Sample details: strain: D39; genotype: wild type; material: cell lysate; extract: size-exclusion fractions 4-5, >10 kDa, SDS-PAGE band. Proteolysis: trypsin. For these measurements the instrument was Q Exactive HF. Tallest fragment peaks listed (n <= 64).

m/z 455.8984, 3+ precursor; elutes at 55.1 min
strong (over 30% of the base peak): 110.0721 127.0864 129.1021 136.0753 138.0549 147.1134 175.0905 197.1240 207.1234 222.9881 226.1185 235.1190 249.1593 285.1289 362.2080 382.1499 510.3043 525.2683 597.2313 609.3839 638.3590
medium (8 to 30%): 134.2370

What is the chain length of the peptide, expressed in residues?
It has 11 residues.

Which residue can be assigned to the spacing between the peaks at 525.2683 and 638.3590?
A gap of 113.0907 fits leucine or isoleucine (L/I), residue mass 113.0841.

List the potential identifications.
{"HFDQSILYSQK": "confident, 99%"}

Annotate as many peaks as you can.
y1-H2O+	129.1021
y4+	525.2683
b5-H2O+	597.2313
y1+	147.1134
immonium H	110.0721
y3+	362.2080
immonium Y	136.0753
b2+	285.1289
y5+	638.3590
b3-H2O+	382.1499

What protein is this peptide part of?
Hydroxymethylglutaryl-CoA synthase (mvaS, A0A0H2ZLW5, Streptococcus pneumoniae), residues 271 to 281.

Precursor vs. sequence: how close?
The calculated m/z is 455.8981, so the error is +0.7 ppm.

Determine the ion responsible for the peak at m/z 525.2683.
Assignment for m/z 525.2683: y4+, i.e. the last 4 residues (YSQK), charge 1+.